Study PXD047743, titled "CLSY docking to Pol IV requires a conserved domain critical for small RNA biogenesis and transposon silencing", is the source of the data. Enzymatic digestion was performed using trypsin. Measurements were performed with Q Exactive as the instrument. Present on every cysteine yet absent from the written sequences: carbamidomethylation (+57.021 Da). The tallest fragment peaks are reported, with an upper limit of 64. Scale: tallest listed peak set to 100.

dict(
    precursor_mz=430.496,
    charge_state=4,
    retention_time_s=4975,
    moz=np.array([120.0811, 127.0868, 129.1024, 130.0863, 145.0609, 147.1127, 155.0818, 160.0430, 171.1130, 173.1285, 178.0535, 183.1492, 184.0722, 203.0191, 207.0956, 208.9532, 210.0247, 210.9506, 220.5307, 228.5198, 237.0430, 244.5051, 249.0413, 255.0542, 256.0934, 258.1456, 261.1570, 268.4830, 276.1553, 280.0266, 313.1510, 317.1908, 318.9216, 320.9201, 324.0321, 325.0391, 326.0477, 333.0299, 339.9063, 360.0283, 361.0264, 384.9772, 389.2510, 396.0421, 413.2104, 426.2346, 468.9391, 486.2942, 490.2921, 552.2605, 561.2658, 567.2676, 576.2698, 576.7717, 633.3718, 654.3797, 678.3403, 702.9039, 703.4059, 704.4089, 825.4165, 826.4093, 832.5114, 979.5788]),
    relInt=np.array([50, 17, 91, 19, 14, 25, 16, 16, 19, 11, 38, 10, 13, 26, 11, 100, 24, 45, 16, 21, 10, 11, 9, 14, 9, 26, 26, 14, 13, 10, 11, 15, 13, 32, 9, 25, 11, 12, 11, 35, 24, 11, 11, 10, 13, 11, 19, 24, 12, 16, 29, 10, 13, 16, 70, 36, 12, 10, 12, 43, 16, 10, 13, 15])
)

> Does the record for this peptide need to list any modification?
Negative.

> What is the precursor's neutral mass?
The value is 1717.955 Da, the product of (m/z − 1.00728) and 4.

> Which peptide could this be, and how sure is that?
IGSGPGSAIFKAPFKGGK - almost certain, 99%

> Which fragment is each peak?
120.0811 imm F; 129.1024 y1-18; 130.0863 y1-17; 147.1127 y1; 171.1130 b2; 258.1456 b3; 261.1570 y3; 313.1510 int. PGSA; 317.1908 y6(2+); 389.2510 y4; 426.2346 precursor-17(4+); 468.9391 y14(3+); 490.2921 y9(2+); 633.3718 y6; 654.3797 y13(2+); 702.9039 y14(2+); 703.4059 y14(2+)+i; 704.4089 y7; 832.5114 y8; 979.5788 y9

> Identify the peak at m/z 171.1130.
At m/z 171.1130 the ion is b2, which denotes the first 2 residues (IG), charge 1+.

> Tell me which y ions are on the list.
y1, y3, y4, y6, y7, y8, y9, y13 and y14.

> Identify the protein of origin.
Uncharacterized protein AT4g12070 (F16J13.140, Q9SZ72), residues 50 to 67 (other genes whose proteins hold it: 2).

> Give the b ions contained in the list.
b2 and b3.